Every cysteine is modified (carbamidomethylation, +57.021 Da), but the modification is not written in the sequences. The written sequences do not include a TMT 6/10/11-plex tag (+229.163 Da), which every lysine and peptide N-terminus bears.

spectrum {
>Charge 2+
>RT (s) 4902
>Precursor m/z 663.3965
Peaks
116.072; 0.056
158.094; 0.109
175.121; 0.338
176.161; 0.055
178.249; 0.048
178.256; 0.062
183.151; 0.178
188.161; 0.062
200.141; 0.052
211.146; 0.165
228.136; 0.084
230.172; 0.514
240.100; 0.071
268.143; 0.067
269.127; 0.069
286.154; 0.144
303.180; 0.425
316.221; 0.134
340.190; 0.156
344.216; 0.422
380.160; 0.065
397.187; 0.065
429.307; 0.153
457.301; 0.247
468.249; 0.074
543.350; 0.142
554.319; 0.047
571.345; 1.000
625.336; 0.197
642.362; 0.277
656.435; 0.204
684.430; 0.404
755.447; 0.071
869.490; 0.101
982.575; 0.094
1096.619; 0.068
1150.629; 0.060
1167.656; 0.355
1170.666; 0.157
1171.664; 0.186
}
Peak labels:
175.121 y_1
303.180 y_2
642.362 y_5
755.447 y_6
869.490 y_7
982.575 y_8
344.216 b_1
457.301 b_2
571.345 b_3
684.430 b_4
158.094 y_1-NH3
286.154 y_2-NH3
625.336 y_5-NH3
554.319 b_3-NH3
316.221 a_1
429.307 a_2
543.350 a_3
656.435 a_4
183.151 internal IP-CO
200.141 internal LN-CO
211.146 internal IP
228.136 internal LN
340.190 internal PLE
468.249 internal PLEQ
230.172 intact tag
Suggested sequence: NLNIPLEQR - 99%
Mods: only the fixed ones
Molecular formula: C55[13C]4H101N16[15N]O17
Mass error: +8.9 ppm
Explained intensity: 80%
Backbone bonds with an ion: 6 of 8
From protein: Uncharacterized protein (Dhaf_3031, B8FZZ3)
Neutral mass: 1324.778 Da

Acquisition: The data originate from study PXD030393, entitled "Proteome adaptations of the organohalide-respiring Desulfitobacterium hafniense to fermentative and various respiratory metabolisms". Species of origin: Desulfitobacterium hafniense DCB-2. Sample conditions: strain: DCB-2; material: cells; extract: OFF-Gel peptide fraction; fraction: 07. Digest: trypsin. Measured on Orbitrap Fusion Lumos (HCD).